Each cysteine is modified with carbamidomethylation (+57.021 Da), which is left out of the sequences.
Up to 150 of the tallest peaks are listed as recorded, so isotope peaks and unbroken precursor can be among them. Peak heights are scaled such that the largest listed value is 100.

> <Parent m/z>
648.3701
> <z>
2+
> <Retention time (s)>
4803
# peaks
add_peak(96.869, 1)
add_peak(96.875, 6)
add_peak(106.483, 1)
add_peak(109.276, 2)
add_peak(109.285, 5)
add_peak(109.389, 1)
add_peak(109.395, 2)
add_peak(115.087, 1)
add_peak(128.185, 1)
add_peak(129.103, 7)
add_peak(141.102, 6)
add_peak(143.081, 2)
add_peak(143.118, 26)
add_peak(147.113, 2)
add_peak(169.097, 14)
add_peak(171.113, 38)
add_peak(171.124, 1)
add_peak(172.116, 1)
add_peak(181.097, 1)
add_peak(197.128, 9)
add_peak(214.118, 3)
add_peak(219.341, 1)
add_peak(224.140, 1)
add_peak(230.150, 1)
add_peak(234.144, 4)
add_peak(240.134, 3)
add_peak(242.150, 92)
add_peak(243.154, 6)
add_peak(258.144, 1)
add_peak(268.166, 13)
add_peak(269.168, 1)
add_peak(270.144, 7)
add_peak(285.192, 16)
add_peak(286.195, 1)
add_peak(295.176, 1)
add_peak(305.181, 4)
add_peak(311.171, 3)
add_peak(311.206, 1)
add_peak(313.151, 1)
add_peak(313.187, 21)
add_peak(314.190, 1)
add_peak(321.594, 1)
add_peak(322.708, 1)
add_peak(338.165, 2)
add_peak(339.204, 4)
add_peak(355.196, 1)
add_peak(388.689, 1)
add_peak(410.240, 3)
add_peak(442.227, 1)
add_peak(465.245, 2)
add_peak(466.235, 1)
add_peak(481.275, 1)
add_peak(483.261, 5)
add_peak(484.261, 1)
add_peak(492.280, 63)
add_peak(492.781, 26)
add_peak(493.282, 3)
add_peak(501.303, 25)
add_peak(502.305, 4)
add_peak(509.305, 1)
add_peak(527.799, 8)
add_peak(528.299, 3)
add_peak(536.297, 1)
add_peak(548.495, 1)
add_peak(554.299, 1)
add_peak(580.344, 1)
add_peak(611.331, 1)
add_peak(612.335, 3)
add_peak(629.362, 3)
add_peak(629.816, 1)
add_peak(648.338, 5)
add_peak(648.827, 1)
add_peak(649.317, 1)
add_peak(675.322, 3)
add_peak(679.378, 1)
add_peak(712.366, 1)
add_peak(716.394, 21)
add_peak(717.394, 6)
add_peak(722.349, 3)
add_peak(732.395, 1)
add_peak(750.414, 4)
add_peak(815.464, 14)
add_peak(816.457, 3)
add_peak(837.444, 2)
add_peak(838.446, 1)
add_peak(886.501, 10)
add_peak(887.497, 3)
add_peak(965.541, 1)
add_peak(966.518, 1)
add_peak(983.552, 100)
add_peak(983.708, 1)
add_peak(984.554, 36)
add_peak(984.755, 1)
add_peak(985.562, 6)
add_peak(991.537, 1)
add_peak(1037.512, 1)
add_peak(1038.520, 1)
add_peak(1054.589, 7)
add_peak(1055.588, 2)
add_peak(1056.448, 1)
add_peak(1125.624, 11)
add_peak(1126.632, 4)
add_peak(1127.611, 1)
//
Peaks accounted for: 147.11 y1+, 234.14 y2+, 305.18 y3+, 501.30 y5+, 629.36 y6+, 716.39 y7+, 815.46 y8+, 886.50 y9+, 983.55 y10+, 492.28 y10++, 1054.59 y11+, 527.80 y11++, 1125.62 y12+, 171.11 b2+, 242.15 b3+, 313.19 b4+, 410.24 b5+, 481.28 b6+, 580.34 b7+, 129.10 y1-H2O+, 612.34 y6-NH3+, 965.54 y10-H2O+, 966.52 y10-NH3+, 224.14 b3-H2O+, 295.18 b4-H2O+, 143.12 a2+, 285.19 a4+, 115.09 internal AA-CO, 141.10 internal AP-CO, 143.08 internal AA, 169.10 internal AP, 197.13 internal PV, 240.13 internal AAP, 258.14 internal AVS, 268.17 internal PAV, 311.17 internal AAPA, 313.15 internal SQP, 339.20 internal VAAP, 355.20 internal PAVS, 172.12 b2+ M+1, 243.15 b3+ M+1, 269.17 internal PAV M+1, 286.20 a4+ M+1, 314.19 b4+ M+1, 492.78 y10++ M+1, 493.28 y10++ M+2, 502.31 y5+ M+1, 528.30 y11++ M+1, 717.39 y7+ M+1, 887.50 y9+ M+1, 984.55 y10+ M+1, 985.56 y10+ M+2, 1055.59 y11+ M+1, 1126.63 y12+ M+1
Proposed sequence: AVAAPAVSQPVASK
How sure: 99%
Also possible: none found
PTMs: none
Molecular formula: C57H98N16O18
Precursor error: +0.9 ppm
Cleavages seen: 11 of 13
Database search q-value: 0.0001
Residues the ladder does not order: A1-V2, P10-V11

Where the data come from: Sample conditions: organism: Synechococcus; treatment: cyanophage infection. Digestion protease: trypsin. Mass spectrometer: Q Exactive. Fragmentation method: HCD.